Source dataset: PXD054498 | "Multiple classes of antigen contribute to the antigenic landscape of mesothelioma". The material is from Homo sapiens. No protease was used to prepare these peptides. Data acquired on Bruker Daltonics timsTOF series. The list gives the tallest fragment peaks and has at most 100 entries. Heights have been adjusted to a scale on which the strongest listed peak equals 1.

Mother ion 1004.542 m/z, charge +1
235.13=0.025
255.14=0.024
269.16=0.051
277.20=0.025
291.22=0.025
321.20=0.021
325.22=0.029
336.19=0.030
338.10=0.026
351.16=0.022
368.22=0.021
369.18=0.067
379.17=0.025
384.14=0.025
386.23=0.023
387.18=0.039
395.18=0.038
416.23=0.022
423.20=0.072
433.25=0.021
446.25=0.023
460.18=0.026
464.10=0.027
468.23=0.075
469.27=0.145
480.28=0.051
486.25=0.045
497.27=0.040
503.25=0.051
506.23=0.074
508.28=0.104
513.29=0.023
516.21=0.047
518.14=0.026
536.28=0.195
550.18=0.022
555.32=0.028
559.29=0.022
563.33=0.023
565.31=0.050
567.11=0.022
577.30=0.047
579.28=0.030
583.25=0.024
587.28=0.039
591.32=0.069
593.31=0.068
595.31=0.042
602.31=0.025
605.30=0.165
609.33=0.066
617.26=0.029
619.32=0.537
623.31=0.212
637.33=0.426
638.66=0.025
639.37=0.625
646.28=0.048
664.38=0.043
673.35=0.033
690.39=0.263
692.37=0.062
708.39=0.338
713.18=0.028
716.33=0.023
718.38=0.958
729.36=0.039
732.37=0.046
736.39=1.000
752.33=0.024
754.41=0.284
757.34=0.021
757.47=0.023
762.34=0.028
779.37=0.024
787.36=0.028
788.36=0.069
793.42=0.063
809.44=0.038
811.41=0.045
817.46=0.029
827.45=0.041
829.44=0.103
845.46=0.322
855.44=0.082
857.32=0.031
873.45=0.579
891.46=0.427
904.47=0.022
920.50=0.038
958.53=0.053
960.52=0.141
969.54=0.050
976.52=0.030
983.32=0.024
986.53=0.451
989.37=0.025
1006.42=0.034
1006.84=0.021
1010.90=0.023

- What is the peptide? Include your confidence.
  IHDGLTVHL (confidence 0.99)

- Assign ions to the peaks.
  [(269.16, "y2"), (368.22, "y3"), (387.18, "internal-DGLT"), (423.20, "b4"), (469.27, "y4"), (508.28, "a5"), (536.28, "b5"), (609.33, "a6"), (619.32, "b6-18"), (637.33, "b6"), (639.37, "y6"), (708.39, "a7"), (718.38, "b7-18"), (736.39, "b7"), (754.41, "y7"), (845.46, "a8"), (855.44, "b8-18"), (873.45, "b8"), (891.46, "y8"), (986.53, "prec-18")]

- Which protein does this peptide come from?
  Ubiquilin-1 (UBQLN1, Q9UMX0), residues 96 to 104 (shared; other genes: 1).

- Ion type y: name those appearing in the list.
  y2, y3, y4, y6, y7 and y8.

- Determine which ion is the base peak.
  m/z 736.39 is labelled b7, which refers to the first 7 residues (IHDGLTV), charge 1+.

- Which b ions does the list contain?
  b4, b5, b6, b7 and b8.